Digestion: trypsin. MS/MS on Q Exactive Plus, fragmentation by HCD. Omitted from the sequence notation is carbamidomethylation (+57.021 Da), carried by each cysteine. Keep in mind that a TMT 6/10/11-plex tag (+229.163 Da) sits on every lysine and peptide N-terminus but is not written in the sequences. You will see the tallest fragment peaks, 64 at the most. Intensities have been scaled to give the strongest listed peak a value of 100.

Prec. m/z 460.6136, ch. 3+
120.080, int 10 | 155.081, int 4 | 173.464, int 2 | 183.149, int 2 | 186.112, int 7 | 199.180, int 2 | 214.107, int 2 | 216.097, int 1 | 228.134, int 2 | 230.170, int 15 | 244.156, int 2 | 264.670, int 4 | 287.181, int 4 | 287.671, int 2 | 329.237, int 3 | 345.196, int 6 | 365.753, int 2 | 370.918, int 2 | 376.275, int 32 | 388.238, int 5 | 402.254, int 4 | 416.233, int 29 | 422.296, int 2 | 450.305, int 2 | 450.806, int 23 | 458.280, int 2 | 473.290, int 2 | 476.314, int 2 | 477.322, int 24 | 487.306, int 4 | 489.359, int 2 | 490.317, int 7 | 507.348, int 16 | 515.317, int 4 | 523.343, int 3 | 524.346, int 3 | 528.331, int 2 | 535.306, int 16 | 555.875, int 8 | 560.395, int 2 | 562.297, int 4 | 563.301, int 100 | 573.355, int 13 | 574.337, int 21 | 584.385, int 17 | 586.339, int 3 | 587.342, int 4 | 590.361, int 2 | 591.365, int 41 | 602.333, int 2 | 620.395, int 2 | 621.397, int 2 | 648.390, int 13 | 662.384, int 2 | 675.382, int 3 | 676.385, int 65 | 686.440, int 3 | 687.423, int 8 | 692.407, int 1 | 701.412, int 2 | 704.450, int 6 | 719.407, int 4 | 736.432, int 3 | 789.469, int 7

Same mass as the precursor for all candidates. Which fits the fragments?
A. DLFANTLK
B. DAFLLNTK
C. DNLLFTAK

Result: B, DAFLLNTK. Per candidate, the matched b and y ions number 6 for A, 9 for B and 2 for C.

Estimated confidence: 99%
Explained peaks:
mz,ion
376.28,y1
477.32,y2
591.37,y3
704.45,y4
345.20,b1
416.23,b2
563.30,b3
676.39,b4
789.47,b5
573.36,y3-H2O
574.34,y3-NH3
287.18,y3-H2O^2
287.67,y3-NH3^2
686.44,y4-H2O
687.42,y4-NH3
388.24,a2
535.31,a3
648.39,a4
216.10,internal NT
228.13,internal LN
120.08,immonium F
230.17,cleaved tag